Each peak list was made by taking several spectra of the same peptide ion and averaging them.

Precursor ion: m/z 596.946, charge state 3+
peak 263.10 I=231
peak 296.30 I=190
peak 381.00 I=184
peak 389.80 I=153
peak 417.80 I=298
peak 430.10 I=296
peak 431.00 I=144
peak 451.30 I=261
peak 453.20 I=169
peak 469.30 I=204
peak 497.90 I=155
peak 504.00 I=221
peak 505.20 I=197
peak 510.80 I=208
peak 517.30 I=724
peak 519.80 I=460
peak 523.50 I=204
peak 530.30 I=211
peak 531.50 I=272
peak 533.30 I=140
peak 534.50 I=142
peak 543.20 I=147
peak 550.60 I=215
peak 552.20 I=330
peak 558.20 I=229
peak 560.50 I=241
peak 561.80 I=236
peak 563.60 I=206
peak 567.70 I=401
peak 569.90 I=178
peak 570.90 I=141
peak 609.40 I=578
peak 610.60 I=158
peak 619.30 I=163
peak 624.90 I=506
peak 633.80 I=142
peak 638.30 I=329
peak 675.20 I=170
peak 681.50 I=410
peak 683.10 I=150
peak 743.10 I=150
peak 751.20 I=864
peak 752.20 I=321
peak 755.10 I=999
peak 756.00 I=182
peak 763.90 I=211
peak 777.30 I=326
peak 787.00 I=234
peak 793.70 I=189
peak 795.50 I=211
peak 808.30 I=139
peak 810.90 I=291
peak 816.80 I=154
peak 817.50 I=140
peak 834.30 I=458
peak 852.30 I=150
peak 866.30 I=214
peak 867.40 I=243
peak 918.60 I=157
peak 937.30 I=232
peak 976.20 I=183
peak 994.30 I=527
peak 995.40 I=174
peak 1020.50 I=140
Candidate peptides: {"FDFIDLDAGWGTFER": "confident"}
Modified residues: none
Chemical formula: C84H113N19O25
Calculated monoisotopic mass: 1787.8155 Da
Matched intensity: 35%
Cleavages seen: 10 of 14
Protein's organism: Schizosaccharomyces pombe
Order taken from the database: F1-D2, F3-I4, F13-R15
Interpreted peaks: 451.30 y3, 552.20 y4, 609.40 y5, 795.50 y6, 852.30 y7, 519.80 y9^2, 633.80 y11^2, 763.90 y13^2, 263.10 b2, 638.30 b5, 751.20 b6, 866.30 b7, 937.30 b8, 469.30 b8^2, 994.30 b9, 497.90 b9^2, 619.30 b11^2, 610.60 y5 13C, 752.20 b6 13C, 995.40 b9 13C

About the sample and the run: The sample was prepared from Schizosaccharomyces pombe. The experiment used CID for fragmentation. Low-resolution MS/MS; allow 0.5 m/z on fragment masses.